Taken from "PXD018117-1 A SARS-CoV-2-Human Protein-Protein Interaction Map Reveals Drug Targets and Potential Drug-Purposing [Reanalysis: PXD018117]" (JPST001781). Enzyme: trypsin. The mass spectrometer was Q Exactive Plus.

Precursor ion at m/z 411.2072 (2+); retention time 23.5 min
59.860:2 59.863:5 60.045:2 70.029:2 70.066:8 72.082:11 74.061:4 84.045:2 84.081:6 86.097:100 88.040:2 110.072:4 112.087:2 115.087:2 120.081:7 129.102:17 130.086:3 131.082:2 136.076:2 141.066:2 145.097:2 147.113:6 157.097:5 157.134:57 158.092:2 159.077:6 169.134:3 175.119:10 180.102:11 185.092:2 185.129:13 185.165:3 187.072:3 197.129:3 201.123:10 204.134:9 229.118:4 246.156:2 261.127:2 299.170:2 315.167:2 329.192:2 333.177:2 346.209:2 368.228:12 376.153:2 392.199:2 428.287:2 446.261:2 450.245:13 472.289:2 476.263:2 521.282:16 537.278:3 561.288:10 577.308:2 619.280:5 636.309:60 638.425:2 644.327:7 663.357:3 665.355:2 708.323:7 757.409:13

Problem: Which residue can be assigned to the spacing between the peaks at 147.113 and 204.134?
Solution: A gap of 57.021 fits glycine (G), residue mass 57.021.

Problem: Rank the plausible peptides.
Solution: M[Oxidation]IDIEGK, probable

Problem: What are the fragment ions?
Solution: 84.045 [immonium E-H2O]; 84.081 [immonium K-NH3]; 86.097 [immonium L/I]; 88.040 [immonium D]; 129.102 [y1-H2O]; 130.086 [y1-NH3]; 147.113 [y1]; 197.129 [b2-CH4SO]; 204.134 [y2]; 261.127 [b2]; 315.167 [y3-H2O]; 333.177 [y3]; 376.153 [b3]; 446.261 [y4]; 561.288 [y5]